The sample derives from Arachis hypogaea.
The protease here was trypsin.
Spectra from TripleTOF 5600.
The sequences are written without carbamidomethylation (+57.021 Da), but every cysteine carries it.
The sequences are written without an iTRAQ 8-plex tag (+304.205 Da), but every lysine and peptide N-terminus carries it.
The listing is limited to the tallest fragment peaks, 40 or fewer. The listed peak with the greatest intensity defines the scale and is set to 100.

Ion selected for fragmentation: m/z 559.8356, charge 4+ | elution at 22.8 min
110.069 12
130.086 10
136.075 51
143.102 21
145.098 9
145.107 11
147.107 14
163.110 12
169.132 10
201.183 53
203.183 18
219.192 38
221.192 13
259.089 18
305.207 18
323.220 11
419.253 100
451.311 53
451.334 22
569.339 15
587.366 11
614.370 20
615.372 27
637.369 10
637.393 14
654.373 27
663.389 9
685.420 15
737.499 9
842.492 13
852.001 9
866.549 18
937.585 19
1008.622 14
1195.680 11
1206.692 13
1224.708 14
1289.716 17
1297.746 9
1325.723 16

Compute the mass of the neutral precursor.
2235.313 Da; that is (m/z − 1.00728) times 4.

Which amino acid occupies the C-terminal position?
Lysine, symbol K.

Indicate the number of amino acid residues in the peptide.
A total of 12 residues.

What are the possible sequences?
* KEAAESTLLAYK (99%)

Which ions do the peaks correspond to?
imm(Y) 136.075 | intact tag 305.207 | y1 451.311 | b5++ 569.339 | y2 614.370 | b7-H2O++ 654.373 | b7++ 663.389 | y3 685.420 | b1 737.499 | b2 866.549 | b3 937.585 | b4 1008.622 | b6-H2O 1206.692 | b6 1224.708 | a7 1297.746 | b7 1325.723

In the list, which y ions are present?
y1, y2 and y3.

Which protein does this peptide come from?
14-3-3 domain-containing protein (Ahy_A04g017085, A0A445D9X7), residues 146 to 157.

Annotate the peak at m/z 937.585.
The ion at m/z 937.585 is b3, corresponding to the first 3 residues (KEA), charge 1+.